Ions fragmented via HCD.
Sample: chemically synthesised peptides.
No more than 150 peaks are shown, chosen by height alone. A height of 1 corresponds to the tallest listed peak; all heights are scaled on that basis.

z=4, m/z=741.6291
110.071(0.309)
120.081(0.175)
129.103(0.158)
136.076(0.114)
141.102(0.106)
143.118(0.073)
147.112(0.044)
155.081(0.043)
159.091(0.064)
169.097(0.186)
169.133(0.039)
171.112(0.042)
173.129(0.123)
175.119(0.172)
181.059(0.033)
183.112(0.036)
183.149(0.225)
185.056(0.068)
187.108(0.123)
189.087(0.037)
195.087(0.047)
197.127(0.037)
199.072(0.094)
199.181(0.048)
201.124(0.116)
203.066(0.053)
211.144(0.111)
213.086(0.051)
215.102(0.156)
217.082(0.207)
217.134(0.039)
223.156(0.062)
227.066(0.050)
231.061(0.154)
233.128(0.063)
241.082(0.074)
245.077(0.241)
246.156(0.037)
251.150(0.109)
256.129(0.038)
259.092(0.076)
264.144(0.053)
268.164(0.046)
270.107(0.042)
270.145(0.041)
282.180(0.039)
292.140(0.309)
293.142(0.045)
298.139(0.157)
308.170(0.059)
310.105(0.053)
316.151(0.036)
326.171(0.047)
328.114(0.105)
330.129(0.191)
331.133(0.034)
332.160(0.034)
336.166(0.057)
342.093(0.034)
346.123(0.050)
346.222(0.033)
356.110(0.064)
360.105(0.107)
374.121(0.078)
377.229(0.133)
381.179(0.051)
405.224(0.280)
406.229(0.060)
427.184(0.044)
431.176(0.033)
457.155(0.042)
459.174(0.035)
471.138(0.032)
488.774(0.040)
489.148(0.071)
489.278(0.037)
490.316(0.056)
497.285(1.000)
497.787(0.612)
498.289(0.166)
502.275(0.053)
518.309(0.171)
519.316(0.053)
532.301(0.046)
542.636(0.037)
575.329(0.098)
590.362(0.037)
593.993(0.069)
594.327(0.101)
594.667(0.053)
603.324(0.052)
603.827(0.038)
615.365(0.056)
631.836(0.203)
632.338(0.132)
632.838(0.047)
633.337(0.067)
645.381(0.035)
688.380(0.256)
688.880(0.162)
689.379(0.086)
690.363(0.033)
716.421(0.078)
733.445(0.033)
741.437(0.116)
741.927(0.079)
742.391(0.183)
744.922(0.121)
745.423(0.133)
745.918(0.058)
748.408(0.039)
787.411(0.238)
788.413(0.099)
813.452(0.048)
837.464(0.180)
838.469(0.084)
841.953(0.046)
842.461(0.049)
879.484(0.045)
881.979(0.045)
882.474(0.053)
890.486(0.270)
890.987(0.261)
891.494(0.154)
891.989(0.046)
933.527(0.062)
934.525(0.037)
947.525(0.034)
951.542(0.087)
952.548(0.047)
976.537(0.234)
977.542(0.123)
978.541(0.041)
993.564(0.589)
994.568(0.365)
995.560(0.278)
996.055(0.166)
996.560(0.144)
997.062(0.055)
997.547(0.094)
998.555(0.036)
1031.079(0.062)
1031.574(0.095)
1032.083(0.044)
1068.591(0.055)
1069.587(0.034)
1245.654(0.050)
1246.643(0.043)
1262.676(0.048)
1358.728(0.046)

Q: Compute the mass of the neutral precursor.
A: 2962.487 Da, the result of (m/z minus 1.00728) times 4.

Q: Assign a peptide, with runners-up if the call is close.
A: VDDEEDTVAPLPGHLLGPDPYALFRAR
Assignment confidence: very high
Could also be: none close

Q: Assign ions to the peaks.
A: 110.07: immonium H; 120.08: immonium F; 136.08: immonium Y; 141.10: int(AP-CO); 143.12: int(VA-CO); 155.08: int(PG); 169.10: int(AP); 171.11: int(VA); 173.13: int(TV-CO); 175.12: y1; 183.11: int(TV-H2O); 183.15: int(PL-CO); 187.11: a2; 189.09: int(DT-CO); 195.09: int(GH); 199.07: int(DT-H2O); 201.12: int(TV); 203.07: int(DD-CO); 211.14: int(PL); 213.09: int(PD); 215.10: b2; 217.08: int(DT); 223.16: int(HL-CO); 227.07: int(DE-H2O); 231.06: int(DD); 241.08: int(EE-H2O); 245.08: int(DE); 246.16: y2; 251.15: int(HL); 259.09: int(EE); 268.16: int(VAP); 270.11: int(GPD); 282.18: int(APL); 292.14: int(PGH); 293.14: int(PGH)+i; 298.14: int(DTV-H2O); 308.17: int(GHL); 316.15: int(DTV); 328.11: int(EDT-H2O); 330.13: b3; 331.13: b3+i; 332.16: int(PYA); 342.09: int(DDE-H2O); 346.12: int(EDT); 356.11: int(DEE-H2O); 360.11: int(DDE); 374.12: int(DEE); 405.22: int(LPGH); 406.23: int(LPGH)+i; 431.18: a4; 459.17: b4; 488.77: y8-NH3^2; 489.15: int(DDEE); 489.28: y8-NH3^2+i; 497.29: y8^2; 497.79: y8^2+i; 498.29: y8^2+2i; 502.28: int(PLPGH); 518.31: int(PGHLL); 519.32: int(PGHLL)+i; 532.30: y4-NH3; 542.64: y14^3; 575.33: int(PGHLLG); 593.99: y16^3; 594.33: y10-H2O^2; 603.32: y10^2; 603.83: y10^2+i; 615.37: int(PLPGHL); 631.84: y11^2; 632.34: y11^2+i; 632.84: y11^2+2i; 633.34: y11^2+3i; 645.38: y5-NH3; 688.38: y12^2; 688.88: y12^2+i; 689.38: y12^2+2i; 716.42: y6-NH3; 733.45: y6; 744.92: y13^2; 745.42: y13^2+i; 745.92: y13^2+2i; 813.45: y14^2; 841.95: y15^2; 842.46: y15^2+i; 879.48: y7-NH3; 881.98: y16-NH3^2; 882.47: y16-NH3^2+i; 890.49: y16^2; 890.99: y16^2+i; 891.49: y16^2+2i; 891.99: y16^2+3i; 976.54: y8-NH3; 977.54: y8-NH3+i; 978.54: y8-NH3+2i; 993.56: y8; 994.57: y8+i; 995.56: y18^2; 996.06: y18^2+i; 996.56: y18^2+2i; 997.06: y18^2+3i; 1031.08: y19^2; 1031.57: y19^2+i; 1032.08: y19^2+2i; 1262.68: y11; 1358.73: y12-NH3

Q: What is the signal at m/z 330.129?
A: m/z 330.129 represents b3, namely the first 3 residues (VDD), charge 1+.

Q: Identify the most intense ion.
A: What appears at m/z 497.285 is y8^2, namely the last 8 residues (PYALFRAR), charge 2+.

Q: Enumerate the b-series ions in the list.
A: b2, b3 and b4.